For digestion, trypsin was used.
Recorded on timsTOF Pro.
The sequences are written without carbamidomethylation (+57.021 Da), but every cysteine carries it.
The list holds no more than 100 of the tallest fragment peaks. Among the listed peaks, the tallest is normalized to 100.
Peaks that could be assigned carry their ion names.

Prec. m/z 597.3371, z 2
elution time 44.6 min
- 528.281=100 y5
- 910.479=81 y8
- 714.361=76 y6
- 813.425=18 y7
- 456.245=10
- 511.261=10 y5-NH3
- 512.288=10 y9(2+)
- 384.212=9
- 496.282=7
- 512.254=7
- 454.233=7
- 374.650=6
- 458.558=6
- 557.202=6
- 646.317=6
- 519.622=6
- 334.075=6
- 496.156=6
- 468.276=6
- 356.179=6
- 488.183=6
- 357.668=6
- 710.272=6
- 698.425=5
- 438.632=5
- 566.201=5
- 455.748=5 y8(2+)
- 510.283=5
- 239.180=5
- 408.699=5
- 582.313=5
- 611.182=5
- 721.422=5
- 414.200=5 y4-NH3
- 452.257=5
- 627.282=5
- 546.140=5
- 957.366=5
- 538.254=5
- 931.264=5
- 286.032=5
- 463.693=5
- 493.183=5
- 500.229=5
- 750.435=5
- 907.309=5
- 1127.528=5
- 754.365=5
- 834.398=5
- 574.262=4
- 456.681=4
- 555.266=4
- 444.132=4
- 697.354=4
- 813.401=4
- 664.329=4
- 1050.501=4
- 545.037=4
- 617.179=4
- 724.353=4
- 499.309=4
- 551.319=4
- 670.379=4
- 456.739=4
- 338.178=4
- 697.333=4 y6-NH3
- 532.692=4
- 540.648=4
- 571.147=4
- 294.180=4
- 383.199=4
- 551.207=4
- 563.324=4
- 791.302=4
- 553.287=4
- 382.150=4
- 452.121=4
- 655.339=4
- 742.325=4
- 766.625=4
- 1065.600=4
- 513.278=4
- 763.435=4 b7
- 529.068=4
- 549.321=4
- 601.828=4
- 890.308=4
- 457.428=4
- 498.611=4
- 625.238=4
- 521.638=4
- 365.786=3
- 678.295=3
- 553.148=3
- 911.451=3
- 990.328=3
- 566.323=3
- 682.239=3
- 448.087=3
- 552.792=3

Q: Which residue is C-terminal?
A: Arginine (R).

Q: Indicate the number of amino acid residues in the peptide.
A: Number of residues: 11.

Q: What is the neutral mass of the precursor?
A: Taking the proton mass 1.00728 off the m/z and then multiplying by 2 gives 1192.660 Da.

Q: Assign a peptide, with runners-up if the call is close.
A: VALPVWPAQGR (99%)

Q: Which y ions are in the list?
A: y5, y6, y7, y8 and y9.

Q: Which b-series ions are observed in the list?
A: b7.